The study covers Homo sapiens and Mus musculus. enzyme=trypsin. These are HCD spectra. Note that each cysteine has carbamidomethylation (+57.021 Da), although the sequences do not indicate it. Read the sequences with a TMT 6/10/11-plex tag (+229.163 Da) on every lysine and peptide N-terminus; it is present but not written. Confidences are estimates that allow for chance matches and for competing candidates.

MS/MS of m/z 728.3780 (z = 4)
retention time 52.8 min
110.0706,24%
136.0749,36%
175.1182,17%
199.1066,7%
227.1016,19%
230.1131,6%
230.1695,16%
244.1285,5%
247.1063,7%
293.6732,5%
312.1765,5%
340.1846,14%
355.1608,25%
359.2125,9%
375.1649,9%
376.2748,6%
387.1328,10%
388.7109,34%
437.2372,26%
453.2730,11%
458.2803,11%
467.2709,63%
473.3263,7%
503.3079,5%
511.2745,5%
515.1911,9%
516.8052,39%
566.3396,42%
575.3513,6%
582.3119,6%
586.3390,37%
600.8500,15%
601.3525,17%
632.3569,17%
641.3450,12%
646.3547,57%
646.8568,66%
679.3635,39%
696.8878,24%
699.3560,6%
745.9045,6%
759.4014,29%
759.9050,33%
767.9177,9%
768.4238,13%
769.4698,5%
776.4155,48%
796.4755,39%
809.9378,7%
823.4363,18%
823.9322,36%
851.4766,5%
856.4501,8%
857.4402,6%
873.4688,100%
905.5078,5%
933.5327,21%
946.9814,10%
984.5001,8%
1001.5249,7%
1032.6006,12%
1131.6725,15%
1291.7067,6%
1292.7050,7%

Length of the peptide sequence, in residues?
The peptide is 23 residues long.

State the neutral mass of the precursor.
M = (m/z − 1.00728) × 4 = 2909.483 Da.

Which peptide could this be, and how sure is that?
EVQPLHVVCPEQYTQPPPAQAHR, 99%

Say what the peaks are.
[(873.47, "y8"), (646.86, "b9++ 13C"), (467.27, "b6++"), (646.35, "b9++"), (776.42, "y7"), (566.34, "b8++"), (796.48, "b5"), (516.81, "b7++"), (679.36, "y6"), (586.34, "b3"), (136.07, "Imm-Y"), (388.71, "y7++"), (759.91, "b11++ 13C"), (759.40, "b11++"), (437.24, "y8++"), (355.16, "int PEQ"), (110.07, "Imm-H"), (933.53, "b6"), (227.10, "int PE"), (823.44, "b12++"), (175.12, "y1"), (230.17, "cleaved tag"), (1131.67, "b8"), (340.18, "y6++"), (1032.60, "b7"), (458.28, "b2"), (946.98, "b14-NH3++"), (387.13, "int CPE"), (515.19, "int CPEQ"), (359.21, "b1"), (984.50, "y9-NH3"), (1001.52, "y9"), (199.11, "int PE-CO"), (1292.71, "b9 13C"), (1291.71, "b9"), (582.31, "y5"), (230.11, "int TQ"), (511.27, "y4"), (312.18, "y2")]

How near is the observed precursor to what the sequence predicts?
By calculation the m/z is 728.3775, which means an error of +0.7 ppm.

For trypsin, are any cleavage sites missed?
None present.